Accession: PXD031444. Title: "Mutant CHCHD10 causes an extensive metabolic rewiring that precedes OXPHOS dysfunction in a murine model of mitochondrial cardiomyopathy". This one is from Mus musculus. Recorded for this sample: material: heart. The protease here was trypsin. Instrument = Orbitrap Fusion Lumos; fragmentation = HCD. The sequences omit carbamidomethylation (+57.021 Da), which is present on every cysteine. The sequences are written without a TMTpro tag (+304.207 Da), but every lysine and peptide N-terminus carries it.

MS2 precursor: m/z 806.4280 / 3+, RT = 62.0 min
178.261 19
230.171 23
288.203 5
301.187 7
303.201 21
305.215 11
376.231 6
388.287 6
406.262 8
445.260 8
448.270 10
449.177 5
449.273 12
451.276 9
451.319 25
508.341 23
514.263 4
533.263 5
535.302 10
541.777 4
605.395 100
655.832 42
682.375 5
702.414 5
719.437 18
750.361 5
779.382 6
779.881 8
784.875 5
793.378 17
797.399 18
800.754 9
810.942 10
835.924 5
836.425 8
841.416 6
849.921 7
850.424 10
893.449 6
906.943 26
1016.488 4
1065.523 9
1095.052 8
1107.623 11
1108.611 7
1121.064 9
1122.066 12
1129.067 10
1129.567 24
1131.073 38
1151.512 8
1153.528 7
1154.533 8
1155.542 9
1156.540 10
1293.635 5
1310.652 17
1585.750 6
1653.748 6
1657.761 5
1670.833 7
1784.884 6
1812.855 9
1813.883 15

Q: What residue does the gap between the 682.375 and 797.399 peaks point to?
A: Observed difference: 115.024. Matching residue: aspartate (D). Residue mass: 115.027.

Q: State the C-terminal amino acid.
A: The residue is lysine (K).

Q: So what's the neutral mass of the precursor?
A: The neutral mass is 2416.262 Da, from (m/z − 1.00728) × 3.

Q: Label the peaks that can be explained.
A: 451.319 -> y1 +K, 508.341 -> y2 +G, 605.395 -> y3 +P, 303.201 -> y3++, 719.437 -> y4 +N, 1107.623 -> y8, 810.942 -> y12++, 406.262 -> b1 +T, 535.302 -> b2 +E, 682.375 -> b3 +F, 797.399 -> b4 +D, 541.777 -> b6++ +RE, 1310.652 -> b8 +ID, 655.832 -> b8++, 1585.750 -> b11 +MGS, 793.378 -> b11++, 849.921 -> b12++ +L, 906.943 -> b13++ +N, 702.414 -> y4-NH3, 451.276 -> y6-H2O++, 1065.523 -> b6-NH3, 533.263 -> b6-NH3++, 1293.635 -> b8-NH3, 800.754 -> parent-NH3+++, 514.263 -> DREI internal, 305.215 -> whole tag, 850.424 -> b12++ isotope

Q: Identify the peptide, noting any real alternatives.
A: TEFDREIDMGSLNPGK (99%)

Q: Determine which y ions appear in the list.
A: y1, y2, y3, y4, y8 and y12.